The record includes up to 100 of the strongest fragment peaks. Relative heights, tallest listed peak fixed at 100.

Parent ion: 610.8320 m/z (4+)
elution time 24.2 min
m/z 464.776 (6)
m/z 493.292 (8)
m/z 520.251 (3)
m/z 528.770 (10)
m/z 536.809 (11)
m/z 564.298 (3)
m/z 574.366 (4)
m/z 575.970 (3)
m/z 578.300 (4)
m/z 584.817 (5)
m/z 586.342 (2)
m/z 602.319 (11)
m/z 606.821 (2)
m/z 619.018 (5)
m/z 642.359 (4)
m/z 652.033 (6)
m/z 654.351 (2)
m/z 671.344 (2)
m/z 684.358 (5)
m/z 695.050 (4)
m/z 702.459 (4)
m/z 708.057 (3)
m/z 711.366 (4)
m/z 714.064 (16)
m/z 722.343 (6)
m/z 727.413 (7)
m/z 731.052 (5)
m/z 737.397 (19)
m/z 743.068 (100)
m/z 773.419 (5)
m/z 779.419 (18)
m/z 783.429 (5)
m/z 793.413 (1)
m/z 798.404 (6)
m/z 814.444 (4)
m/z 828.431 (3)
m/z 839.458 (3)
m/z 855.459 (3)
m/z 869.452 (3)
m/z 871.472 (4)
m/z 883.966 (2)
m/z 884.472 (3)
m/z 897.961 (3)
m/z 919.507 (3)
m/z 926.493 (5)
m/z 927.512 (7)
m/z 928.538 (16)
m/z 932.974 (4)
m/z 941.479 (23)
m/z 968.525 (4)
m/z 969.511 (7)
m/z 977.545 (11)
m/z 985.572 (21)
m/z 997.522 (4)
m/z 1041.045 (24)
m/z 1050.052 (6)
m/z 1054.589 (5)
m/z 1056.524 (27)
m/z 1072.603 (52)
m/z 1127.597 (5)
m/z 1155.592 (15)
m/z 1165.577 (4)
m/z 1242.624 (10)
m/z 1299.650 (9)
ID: NVSGEVIRWNNVSGPEKIDAKK
Posterior probability: 99%
Monoisotopic mass: 2439.2870 Da
Precursor mass error: +4.9 ppm
Bond coverage: 14 of 21
Order not fixed by the main ion series: N1-V2, W9-N10, P15-E16, I18-K22
Ion assignments: 464.776 (y8++), 493.292 (y9++), 536.809 (y10++), 574.366 (y5), 578.300 (b10++), 586.342 (y11++), 619.018 (y16+++), 652.033 (y17+++), 654.351 (int. PEKIDA), 695.050 (y18+++), 702.459 (y6), 714.064 (y19+++), 743.068 (y20+++), 793.413 (y14++), 855.459 (b8), 871.472 (y15++), 919.507 (y16-NH3++), 928.538 (y8), 968.525 (y9-NH3), 977.545 (y17++), 985.572 (y9), 1054.589 (y10-H2O), 1072.603 (y10), 1127.597 (a10), 1155.592 (b10)

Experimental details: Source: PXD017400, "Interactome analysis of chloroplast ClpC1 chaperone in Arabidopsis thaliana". The sample was obtained from Arabidopsis thaliana. Proteins were subjected to digestion with trypsin. The data come from Q Exactive.